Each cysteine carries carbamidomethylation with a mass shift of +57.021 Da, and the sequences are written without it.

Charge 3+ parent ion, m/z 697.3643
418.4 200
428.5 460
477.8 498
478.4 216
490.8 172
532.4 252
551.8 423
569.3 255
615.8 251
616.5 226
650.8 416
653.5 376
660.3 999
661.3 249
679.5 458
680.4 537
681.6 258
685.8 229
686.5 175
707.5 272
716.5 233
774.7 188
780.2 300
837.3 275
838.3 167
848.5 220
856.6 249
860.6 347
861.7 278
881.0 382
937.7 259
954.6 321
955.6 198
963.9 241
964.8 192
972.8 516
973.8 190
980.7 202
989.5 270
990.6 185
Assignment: (+26.02)-KEAGSAVDAVFESIQNSLAK
Conf.: 35%
Neutral mass: 2089.071 Da
Labelled peaks:
418.4 200 y4
428.5 460 b9^2
477.8 498 b10^2
478.4 216 ?
490.8 172 ?
532.4 252 y5
551.8 423 ?
569.3 255 y10^2
615.8 251 b12^2
616.5 226 ?
650.8 416 ?
653.5 376 ?
660.3 999 y6
661.3 249 y6+i
679.5 458 ?
680.4 537 ?
681.6 258 ?
685.8 229 ?
686.5 175 ?
707.5 272 ?
716.5 233 ?
774.7 188 ?
780.2 300 b15^2
837.3 275 b16^2
838.3 167 ?
848.5 220 ?
856.6 249 ?
860.6 347 y8
861.7 278 ?
881.0 382 ?
937.7 259 ?
954.6 321 b10
955.6 198 b10+i
963.9 241 ?
964.8 192 ?
972.8 516 b19^2
973.8 190 ?
980.7 202 ?
989.5 270 y9
990.6 185 y9+i

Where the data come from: The sample under study is from Staphylococcus aureus subsp. aureus str. Newman. The digestion used trypsin. The spectra were recorded with CID fragmentation. Low-resolution MS/MS; allow 0.5 m/z on fragment masses.